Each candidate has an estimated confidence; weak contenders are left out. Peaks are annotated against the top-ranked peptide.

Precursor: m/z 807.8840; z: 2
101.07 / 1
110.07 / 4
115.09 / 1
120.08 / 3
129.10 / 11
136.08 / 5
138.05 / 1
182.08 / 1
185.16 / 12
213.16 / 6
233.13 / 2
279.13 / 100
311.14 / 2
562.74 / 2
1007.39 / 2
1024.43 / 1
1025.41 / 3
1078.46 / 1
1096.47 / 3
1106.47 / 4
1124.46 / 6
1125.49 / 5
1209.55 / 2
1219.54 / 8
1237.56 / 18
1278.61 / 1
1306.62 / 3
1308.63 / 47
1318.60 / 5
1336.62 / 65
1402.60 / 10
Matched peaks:
136.08  imm. Y
182.08  y_1
185.16  a_2
213.16  b_2
279.13  y_2
1125.49  y_9
1219.54  b_11-18
1237.56  b_11
1308.63  a_12
1336.62  b_12
1402.60  y_12
Suggested sequence: IVGGYTC[Carbamidomethyl]RENSVPY - good, 90%
Molecular formula: C70H107N19O23S; Error: +1.6 ppm; Matched intensity: 82%; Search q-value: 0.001; Order not shown by the fragments: I1-V2, G3-Y5, T6-S11

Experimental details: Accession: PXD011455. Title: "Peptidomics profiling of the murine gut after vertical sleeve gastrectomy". The biological source of the sample is Mus musculus. No enzymatic digestion preceded the measurement of these peptides. Acquired on Q Exactive.